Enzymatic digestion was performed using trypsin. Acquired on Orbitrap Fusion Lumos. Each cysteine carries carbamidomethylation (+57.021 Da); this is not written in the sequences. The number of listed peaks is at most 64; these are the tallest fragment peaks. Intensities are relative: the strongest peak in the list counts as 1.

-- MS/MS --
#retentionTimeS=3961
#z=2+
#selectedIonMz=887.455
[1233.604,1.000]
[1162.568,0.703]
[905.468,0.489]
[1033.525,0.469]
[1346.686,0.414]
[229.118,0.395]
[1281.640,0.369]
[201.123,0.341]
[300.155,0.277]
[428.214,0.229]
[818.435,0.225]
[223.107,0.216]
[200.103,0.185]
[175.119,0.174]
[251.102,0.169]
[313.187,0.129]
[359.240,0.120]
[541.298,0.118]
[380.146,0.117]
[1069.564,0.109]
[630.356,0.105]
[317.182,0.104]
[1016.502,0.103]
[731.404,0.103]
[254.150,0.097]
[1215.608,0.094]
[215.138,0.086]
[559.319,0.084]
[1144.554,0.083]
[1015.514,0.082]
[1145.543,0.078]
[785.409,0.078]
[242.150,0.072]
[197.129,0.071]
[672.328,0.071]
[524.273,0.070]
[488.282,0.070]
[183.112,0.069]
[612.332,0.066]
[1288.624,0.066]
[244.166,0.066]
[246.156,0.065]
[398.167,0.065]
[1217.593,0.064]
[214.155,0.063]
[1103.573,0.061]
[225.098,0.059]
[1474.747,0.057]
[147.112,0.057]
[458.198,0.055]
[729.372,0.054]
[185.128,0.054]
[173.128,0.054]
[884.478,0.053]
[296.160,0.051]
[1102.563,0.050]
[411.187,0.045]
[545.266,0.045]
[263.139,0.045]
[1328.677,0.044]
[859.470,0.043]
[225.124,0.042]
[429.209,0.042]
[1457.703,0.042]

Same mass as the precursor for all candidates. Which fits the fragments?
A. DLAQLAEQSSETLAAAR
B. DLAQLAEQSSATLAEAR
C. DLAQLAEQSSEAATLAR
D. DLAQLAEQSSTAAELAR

Option D. Matches among the b and y ions: 16 for A, 18 for B, 16 for C and 20 for D.

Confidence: 0.99
Fragment annotation: 175.119 y1; 246.156 y2; 359.240 y3; 488.282 y4; 559.319 y5; 630.356 y6; 731.404 y7; 818.435 y8; 905.468 y9; 1033.525 y10; 1162.568 y11; 1233.604 y12; 1346.686 y13; 1474.747 y14; 229.118 b2; 300.155 b3; 428.214 b4; 541.298 b5; 612.332 b6; 1144.554 b11; 1015.514 y10-H2O; 1016.502 y10-NH3; 1145.543 y11-NH3; 1328.677 y13-H2O; 411.187 b4-NH3; 524.273 b5-NH3; 201.123 a2; 185.128 LA internal; 200.103 AQ internal; 214.155 QL-CO internal; 242.150 QL internal; 313.187 LAQ internal